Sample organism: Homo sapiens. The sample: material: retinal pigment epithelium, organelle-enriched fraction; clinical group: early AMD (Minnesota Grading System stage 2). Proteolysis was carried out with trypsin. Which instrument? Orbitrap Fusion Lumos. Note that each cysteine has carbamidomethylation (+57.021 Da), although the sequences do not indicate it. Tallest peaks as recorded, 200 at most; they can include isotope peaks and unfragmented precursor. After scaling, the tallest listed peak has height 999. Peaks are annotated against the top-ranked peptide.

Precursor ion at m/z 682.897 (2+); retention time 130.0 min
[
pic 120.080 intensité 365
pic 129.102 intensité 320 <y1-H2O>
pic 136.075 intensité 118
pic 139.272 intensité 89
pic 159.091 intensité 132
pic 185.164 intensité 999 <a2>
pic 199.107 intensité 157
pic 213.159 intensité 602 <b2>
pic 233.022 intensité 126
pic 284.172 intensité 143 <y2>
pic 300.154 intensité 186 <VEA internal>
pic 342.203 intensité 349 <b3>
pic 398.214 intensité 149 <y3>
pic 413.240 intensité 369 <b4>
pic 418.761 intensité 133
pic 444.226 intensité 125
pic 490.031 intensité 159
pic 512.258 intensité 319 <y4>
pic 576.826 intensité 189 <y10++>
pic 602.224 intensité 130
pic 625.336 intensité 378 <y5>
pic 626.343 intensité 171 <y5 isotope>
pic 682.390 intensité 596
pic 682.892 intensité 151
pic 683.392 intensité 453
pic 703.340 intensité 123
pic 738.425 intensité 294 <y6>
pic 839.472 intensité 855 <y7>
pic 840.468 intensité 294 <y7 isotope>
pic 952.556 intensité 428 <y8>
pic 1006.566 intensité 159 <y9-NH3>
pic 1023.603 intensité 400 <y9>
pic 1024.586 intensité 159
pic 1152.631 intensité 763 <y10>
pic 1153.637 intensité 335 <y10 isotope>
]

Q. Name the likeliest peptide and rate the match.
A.
* IVEALTLLNNHK (confident, 99%)

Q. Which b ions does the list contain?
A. b2, b3 and b4.